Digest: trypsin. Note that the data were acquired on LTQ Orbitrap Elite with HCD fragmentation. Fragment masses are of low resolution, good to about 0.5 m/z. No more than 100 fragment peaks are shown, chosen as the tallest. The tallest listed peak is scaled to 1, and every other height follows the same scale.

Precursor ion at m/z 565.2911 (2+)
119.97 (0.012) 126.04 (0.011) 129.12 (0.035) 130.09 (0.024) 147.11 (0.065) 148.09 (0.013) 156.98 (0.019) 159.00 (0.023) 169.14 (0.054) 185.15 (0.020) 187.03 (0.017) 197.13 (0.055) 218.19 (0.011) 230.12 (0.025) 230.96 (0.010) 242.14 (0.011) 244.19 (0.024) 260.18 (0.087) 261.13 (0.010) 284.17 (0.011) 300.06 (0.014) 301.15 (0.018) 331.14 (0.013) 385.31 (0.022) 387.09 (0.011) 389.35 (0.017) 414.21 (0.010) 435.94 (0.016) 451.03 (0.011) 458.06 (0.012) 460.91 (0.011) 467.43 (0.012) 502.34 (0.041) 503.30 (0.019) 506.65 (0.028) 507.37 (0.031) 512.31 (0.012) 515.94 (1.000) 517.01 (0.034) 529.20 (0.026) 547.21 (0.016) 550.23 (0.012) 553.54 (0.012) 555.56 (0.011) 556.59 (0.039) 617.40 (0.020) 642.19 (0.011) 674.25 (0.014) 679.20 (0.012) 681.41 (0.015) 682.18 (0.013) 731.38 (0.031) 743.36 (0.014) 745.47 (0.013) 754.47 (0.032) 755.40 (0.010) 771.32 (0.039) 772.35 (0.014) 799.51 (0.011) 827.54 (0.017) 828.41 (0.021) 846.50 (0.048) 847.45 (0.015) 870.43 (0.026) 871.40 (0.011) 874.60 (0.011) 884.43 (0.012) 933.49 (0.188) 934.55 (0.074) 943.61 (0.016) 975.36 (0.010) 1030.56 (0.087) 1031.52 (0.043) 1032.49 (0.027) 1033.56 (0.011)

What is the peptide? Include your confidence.
  VPSDNDLEIK (99%)

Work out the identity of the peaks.
515.94 → y(9)++
933.49 → y(8)
260.18 → y(2)
1030.56 → y(9)
934.55 → y(8) isotope
147.11 → y(1)
197.13 → b(2)
169.14 → a(2)
846.50 → y(7)
1031.52 → y(9) isotope
502.34 → y(4)
129.12 → y(1)-H2O
731.38 → y(6)
870.43 → b(8)
828.41 → y(7)-H2O
617.40 → y(5)
847.45 → y(7) isotope
871.40 → b(8) isotope

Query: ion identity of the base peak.
Ion: y(9)++. m/z: 515.94. Corresponds to the last 9 residues (PSDNDLEIK), charge 2+.

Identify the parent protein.
Flagellar protein FliL (Ccel_2040, B8I3P3, Ruminiclostridium cellulolyticum), residues 49 to 58.